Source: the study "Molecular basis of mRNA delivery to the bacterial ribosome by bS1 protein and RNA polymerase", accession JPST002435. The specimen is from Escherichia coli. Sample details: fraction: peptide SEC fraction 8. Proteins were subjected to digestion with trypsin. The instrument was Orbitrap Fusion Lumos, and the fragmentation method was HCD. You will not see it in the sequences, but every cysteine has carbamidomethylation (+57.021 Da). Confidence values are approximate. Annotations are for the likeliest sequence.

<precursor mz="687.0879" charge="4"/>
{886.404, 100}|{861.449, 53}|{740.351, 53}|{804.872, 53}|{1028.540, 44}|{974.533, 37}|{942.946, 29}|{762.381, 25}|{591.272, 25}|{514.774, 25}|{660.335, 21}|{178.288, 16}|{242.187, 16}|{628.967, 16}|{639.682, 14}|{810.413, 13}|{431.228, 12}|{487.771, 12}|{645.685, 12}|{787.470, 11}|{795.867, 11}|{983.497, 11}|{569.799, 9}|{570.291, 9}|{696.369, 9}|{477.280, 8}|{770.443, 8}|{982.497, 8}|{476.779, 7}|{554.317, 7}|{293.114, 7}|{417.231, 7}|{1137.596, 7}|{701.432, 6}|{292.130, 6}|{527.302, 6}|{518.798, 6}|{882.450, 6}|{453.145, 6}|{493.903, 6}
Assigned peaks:
701.432	y6
1028.540	y9
514.774	y9(2+)
660.335	y11(2+)
740.351	y12(2+)
493.903	y12(3+)
804.872	y13(2+)
886.404	y14(2+)
591.272	y14(3+)
942.946	y15(2+)
628.967	y15(3+)
762.381	b7
861.449	b8
431.228	b8(2+)
974.533	b9
487.771	b9(2+)
1137.596	b10
569.799	y10-18(2+)
570.291	y10-17(2+)
795.867	y13-18(2+)
242.187	int. KL
292.130	int. YQ
293.114	int. YE
453.145	int. YEC
Putative peptide: VKENAGYVIYECYQPDDGDKLIR
ID confidence: highly likely
Other contenders: nothing close
Modified residues: only the fixed ones; Calculated mass: 2744.3116 Da; Precursor mass error: +4.0 ppm; Bond coverage: 8 of 22; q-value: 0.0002; Protein match: Ribosomal RNA large subunit methyltransferase M (rlmM, P0ADR7); Position in protein: 35-57; Species: Escherichia coli; Order not shown by the fragments: V1-Y7, Y13-Q14, P15-D17, G18-R23